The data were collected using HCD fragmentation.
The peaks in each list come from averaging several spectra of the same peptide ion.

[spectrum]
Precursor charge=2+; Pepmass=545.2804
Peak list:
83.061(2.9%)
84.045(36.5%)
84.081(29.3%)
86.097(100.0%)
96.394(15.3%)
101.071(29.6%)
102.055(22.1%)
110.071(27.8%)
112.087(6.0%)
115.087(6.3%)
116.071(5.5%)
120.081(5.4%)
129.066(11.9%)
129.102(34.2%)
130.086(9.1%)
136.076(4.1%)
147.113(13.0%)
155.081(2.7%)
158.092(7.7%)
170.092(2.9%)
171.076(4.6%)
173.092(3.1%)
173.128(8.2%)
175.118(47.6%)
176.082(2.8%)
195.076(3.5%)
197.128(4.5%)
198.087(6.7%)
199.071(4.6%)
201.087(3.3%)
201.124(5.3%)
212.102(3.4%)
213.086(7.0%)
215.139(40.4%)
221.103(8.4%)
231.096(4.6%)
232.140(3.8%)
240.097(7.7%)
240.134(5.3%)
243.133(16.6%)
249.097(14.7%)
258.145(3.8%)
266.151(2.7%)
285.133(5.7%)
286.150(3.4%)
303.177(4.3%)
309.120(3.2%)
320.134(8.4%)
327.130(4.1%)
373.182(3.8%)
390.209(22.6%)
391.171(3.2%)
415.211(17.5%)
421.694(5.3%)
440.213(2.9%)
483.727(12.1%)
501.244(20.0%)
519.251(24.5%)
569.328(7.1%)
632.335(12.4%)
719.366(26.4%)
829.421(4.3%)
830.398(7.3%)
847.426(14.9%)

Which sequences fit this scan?
1. LEQSIESQR, 0.99

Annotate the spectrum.
84.045: imm E-H2O
86.097: imm L/I
101.071: imm Q
102.055: imm E
112.087: imm R-NH3
158.092: y1-NH3
173.128: internal-SI-CO
175.118: y1
201.124: internal-SI
215.139: a2
243.133: b2
286.150: y2-NH3
303.177: y2
373.182: y3-NH3
390.209: y3
415.211: y7-H2O 2+
440.213: b4-H2O
501.244: y4-H2O
519.251: y4
632.335: y5
719.366: y6
829.421: y7-H2O
830.398: y7-NH3
847.426: y7

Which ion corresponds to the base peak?
You are looking at imm L/I at m/z 86.097, which corresponds to the immonium ion of leucine or isoleucine.

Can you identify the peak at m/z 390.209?
Peak at m/z 390.209, assigned y3: the last 3 residues (SQR), charge 1+.

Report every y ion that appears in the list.
y1, y2, y3, y4, y5, y6 and y7.